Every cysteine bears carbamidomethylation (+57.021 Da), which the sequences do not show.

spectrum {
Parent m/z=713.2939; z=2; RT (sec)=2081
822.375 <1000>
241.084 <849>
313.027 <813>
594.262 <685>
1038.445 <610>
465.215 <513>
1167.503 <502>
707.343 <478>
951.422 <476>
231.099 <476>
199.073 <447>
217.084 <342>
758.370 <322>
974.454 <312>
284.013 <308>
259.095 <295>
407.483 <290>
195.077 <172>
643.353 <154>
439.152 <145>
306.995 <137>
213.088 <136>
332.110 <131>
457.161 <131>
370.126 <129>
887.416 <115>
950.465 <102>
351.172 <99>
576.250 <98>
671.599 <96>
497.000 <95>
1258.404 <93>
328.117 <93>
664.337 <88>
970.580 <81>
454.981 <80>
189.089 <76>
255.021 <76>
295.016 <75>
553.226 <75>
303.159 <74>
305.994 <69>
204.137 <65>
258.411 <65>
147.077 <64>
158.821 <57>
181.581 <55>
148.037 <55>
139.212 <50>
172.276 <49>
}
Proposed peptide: EEESEDIENM(+15.99)GK (prob. 0.99)
Modified residues: oxidation on M10; Molecular formula: C55H88N14O28S; Theoretical neutral mass: 1424.5613 Da; Precursor error: +8.4 ppm; Share of listed intensity explained: 69%; Protein: Delayed-rectifier potassium channel regulatory subunit KCNS3 (KCNS3, Q9BQ31); Organism: Homo sapiens; Precursor neutral mass: 1424.573 Da; Order not fixed by the main ion series: G11-K12
Peak annotations:
189.089: ES-CO internal
199.073: ES-H2O internal
204.137: y_2
217.084: ES internal
231.099: a_2
241.084: b_2-H2O
259.095: b_2
332.110: SED internal
351.172: y_3
370.126: b_3-H2O
457.161: b_4-H2O
465.215: y_4
576.250: y_5-H2O
594.262: y_5
707.343: y_6
758.370: y_7-CH4SO
822.375: y_7
887.416: y_8-CH4SO
951.422: y_8
974.454: y_9-CH4SO
1038.445: y_9
1167.503: y_10

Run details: Sample source (organism): Homo sapiens. Digestion protease: trypsin. Fragmentation mode: HCD.